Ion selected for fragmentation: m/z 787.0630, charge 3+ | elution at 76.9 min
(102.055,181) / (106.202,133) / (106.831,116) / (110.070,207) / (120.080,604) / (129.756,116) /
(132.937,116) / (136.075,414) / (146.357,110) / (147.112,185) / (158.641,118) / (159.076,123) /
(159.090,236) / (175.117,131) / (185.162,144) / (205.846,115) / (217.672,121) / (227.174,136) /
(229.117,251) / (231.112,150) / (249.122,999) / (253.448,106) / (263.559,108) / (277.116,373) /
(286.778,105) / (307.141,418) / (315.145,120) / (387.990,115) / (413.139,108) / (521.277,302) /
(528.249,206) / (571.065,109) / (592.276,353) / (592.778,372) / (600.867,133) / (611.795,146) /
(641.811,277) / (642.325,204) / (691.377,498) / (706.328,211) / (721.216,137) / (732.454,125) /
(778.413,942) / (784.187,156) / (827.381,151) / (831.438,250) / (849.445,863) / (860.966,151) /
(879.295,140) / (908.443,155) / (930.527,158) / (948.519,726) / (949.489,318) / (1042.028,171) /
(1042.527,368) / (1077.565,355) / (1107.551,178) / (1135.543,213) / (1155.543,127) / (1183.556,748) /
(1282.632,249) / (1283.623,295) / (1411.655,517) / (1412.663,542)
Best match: [Acetyl]-AYWQVHLDQVEVASGLTLC[Carbamidomethyl]K (99%)
Modifications: acetylation on the N-terminus and carbamidomethylation on C19
Chemical formula: C106H163N27O32S
Monoisotopic mass: 2358.1678 Da
Precursor error: -0.3 ppm
Source protein: Cathepsin D (CTSD, P07339)
Stretches of unproven order: A1-Y2, W3-H6, L7-D8, G15-L16, T17-L18
Explained peaks:
| m/z | ion |
|---|---|
| 249.122 | a2+ |
| 778.413 | y7+ |
| 849.445 | y8+ |
| 1183.556 | b9+ |
| 948.519 | y9+ |
| 1412.663 | b11+ 13C |
| 1411.655 | b11+ |
| 691.377 | y6+ |
| 307.141 | y2+ |
| 136.075 | imm Y |
| 277.116 | b2+ |
| 592.778 | b9++ 13C |
| 1042.527 | y18++ 13C |
| 1077.565 | y10+ |
| 592.276 | b9++ |
| 521.277 | y4+ |
| 641.811 | b10++ |
| 229.117 | int. LD |
| 831.438 | y8-H2O+ |
| 1282.632 | b10+ |
| 159.090 | imm W |
| 706.328 | b11++ |
| 110.070 | imm H |
| 528.249 | b8++ |
| 147.112 | y1+ |
| 102.055 | imm E |
| 1042.028 | y18++ |
| 827.381 | b6+ |
| 159.076 | int. AS |
| 315.145 | int. WQ |

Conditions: The sample originates from Homo sapiens. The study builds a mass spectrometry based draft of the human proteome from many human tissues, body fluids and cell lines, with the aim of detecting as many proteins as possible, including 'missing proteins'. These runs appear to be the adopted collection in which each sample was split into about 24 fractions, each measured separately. enzyme=trypsin. Tandem mass spectra were obtained by HCD.